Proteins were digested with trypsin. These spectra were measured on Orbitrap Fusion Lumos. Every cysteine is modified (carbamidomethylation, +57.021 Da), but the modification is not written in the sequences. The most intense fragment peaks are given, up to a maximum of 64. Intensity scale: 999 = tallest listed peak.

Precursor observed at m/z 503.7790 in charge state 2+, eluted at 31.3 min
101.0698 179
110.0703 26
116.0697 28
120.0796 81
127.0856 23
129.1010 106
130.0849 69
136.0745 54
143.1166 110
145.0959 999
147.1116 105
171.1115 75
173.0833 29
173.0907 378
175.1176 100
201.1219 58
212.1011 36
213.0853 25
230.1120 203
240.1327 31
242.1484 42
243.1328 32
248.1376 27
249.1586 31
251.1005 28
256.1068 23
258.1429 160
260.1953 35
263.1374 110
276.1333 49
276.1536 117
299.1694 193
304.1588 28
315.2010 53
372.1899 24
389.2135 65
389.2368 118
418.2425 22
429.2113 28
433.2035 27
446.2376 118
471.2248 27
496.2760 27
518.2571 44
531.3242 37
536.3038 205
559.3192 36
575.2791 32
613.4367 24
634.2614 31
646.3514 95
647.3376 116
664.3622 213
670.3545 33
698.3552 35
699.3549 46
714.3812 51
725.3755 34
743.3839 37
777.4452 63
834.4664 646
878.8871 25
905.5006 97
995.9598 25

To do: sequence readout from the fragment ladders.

The precursor at m/z 503.7790 with charge 2+ has a neutral mass of 1005.543 Da.

y-ion ladder, read starting at the C-terminus, from H2O plus a proton (19.018):
y1 147.1116: +128.0938 = K
y2 276.1536: +129.0420 = E
y3 389.2368: +113.0832 = L/I
y4 536.3038: +147.0670 = F
y5 664.3622: +128.0584 = Q
y6 777.4452: +113.0830 = L/I
y7 834.4664: +57.0212 = G
y8 905.5006: +71.0342 = A
Last y ion to whole peptide (MH+): 101.05 = T

The b series goes from the N-terminus, and its starting value is a proton (1.007):
b2 173.0907: +172.0834 = perhaps A + T (order unknown)
b3 230.1120: +57.0213 = G

The spectrum is assigned to TAGIQFLEK, calculated mass 1005.549 Da. Note that the steps do not separate L from I.

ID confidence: secure
Ion assignments:
y1: 147.1116
y2: 276.1536
y3: 389.2368
y4: 536.3038
y5: 664.3622
y6: 777.4452
y7: 834.4664
y8: 905.5006
b2: 173.0907
b3: 230.1120
y1-H2O: 129.1010
y1-NH3: 130.0849
y2-H2O: 258.1429
y5-H2O: 646.3514
y5-NH3: 647.3376
b3-H2O: 212.1011
b7-NH3: 714.3812
a2: 145.0959
internal-GI-CO: 143.1166
internal-GI: 171.1115
internal-IQ: 242.1484
internal-LE: 243.1328
internal-QF-CO: 248.1376
internal-QF: 276.1333
internal-GIQ: 299.1694
internal-IQF: 389.2135
internal-GIQF: 446.2376
internal-QFLE: 518.2571
imm Q: 101.0698
imm F: 120.0796